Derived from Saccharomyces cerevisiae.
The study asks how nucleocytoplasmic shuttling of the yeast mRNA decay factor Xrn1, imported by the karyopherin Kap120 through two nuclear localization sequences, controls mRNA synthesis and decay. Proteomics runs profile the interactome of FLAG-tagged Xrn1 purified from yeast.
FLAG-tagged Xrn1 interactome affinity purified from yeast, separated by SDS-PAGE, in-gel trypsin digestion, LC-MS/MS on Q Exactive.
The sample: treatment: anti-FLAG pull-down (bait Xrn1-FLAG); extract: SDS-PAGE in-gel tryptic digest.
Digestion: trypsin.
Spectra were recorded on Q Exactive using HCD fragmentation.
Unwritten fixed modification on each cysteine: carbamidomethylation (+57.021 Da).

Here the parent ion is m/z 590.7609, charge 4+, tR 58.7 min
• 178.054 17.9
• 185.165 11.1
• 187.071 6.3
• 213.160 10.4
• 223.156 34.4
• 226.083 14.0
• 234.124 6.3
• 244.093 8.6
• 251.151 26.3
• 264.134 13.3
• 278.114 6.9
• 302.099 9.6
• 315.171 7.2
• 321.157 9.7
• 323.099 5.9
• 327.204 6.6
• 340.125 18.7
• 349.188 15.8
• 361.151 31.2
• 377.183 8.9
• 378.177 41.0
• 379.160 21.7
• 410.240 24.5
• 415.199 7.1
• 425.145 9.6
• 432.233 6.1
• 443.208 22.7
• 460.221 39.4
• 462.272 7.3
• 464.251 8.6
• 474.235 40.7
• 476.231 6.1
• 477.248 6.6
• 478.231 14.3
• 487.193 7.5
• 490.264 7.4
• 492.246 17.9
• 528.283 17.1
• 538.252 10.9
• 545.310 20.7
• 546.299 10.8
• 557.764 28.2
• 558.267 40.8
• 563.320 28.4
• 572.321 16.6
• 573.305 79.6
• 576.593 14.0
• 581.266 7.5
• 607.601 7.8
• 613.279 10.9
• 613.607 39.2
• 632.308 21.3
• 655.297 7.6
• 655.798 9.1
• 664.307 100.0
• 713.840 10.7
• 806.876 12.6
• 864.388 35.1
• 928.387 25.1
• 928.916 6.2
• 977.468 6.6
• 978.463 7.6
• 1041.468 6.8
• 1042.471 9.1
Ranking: {"ENNFQDGEVPHRDM(+15.99)PTESNK": "good, 90%"}
Modified residues: oxidation on M14 | Formula: C96H146N30O38S | Mass error: +0.4 ppm | Protein: m7GpppN-mRNA hydrolase (DCP2, P53550) | Precursor neutral mass: 2359.014 Da | Stretches of unproven order: E1-N2, N3-Q5, G7-E8, P10-K20
Peak assignments:
- b2-H2O, 226.083
- b2, 244.093
- internal DGE, 302.099
- b3-H2O, 340.125
- y11+++, 443.208
- y12+++, 476.231
- b4-H2O, 487.193
- y14+++, 538.252
- y15+++, 576.593
- y11-CH4SO++, 632.308
- y11-H2O++, 655.297
- y11-NH3++, 655.798
- y11++, 664.307
- y12++, 713.840
- y14++, 806.876
- y15++, 864.388